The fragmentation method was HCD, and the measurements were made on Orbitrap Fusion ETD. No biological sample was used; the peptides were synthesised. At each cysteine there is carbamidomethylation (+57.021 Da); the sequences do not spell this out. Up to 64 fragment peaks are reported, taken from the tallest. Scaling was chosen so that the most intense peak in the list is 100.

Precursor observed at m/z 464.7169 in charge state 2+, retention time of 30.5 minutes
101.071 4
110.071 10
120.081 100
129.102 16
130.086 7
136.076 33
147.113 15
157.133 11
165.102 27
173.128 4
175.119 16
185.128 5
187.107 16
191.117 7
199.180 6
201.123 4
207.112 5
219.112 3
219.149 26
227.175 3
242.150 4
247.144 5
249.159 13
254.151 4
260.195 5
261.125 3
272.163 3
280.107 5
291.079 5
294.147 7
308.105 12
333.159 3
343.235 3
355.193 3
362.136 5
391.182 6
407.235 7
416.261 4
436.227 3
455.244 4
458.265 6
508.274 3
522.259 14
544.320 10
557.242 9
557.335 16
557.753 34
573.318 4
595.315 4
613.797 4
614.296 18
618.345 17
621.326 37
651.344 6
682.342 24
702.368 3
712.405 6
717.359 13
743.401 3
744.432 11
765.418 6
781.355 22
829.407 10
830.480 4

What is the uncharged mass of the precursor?
Mass (neutral) 927.419 Da, computed as (m/z − 1.00728) × 2.

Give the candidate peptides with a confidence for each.
FCVDM(+15.99)LK (very strong, 99%)

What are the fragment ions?
147.113 y(1)
260.195 y(2)
407.235 y(3)
522.259 y(4)
621.326 y(5)
781.355 y(6)
391.182 y(6)++
308.105 b(2)
129.102 y(1)-H2O
130.086 y(1)-NH3
343.235 y(3)-CH4SO
458.265 y(4)-CH4SO
557.335 y(5)-CH4SO
717.359 y(6)-CH4SO
362.136 int(VDM(+15.99))
120.081 immonium F

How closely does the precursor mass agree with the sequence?
Error -0.2 ppm vs. calculated m/z 464.7170.

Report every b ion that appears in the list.
b2.

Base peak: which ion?
The annotation at m/z 120.081 is immonium F, which stands for the immonium ion of phenylalanine.